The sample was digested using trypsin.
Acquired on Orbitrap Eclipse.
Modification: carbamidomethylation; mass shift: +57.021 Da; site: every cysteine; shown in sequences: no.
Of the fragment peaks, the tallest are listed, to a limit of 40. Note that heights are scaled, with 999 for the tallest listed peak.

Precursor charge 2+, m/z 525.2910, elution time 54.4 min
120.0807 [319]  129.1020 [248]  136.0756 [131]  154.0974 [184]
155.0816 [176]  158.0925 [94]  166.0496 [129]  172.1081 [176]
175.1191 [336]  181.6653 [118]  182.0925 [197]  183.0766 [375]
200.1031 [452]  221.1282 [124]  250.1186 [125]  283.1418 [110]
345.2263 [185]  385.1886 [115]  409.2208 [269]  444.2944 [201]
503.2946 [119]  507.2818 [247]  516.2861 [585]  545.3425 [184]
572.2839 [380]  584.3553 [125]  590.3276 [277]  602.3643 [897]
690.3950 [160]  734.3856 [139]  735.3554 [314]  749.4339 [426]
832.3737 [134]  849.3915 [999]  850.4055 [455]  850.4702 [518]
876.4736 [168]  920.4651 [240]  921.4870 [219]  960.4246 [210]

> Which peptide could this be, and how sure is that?
  QATFGTVVAR, 0.99

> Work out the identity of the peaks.
m/z 120.08: Imm-F
m/z 158.09: y1-NH3
m/z 172.11: a2
m/z 175.12: y1
m/z 182.09: b2-H2O
m/z 183.08: b2-NH3
m/z 200.10: b2
m/z 283.14: b3-H2O
m/z 345.23: y3
m/z 444.29: y4
m/z 516.29: p-H2O²⁺
m/z 545.34: y5
m/z 584.36: y6-H2O
m/z 602.36: y6
m/z 749.43: y7

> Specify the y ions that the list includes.
y1, y3, y4, y5, y6 and y7.

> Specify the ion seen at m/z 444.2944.
The ion observed at m/z 444.2944 is y4. It represents the last 4 residues (VVAR), charge 1+.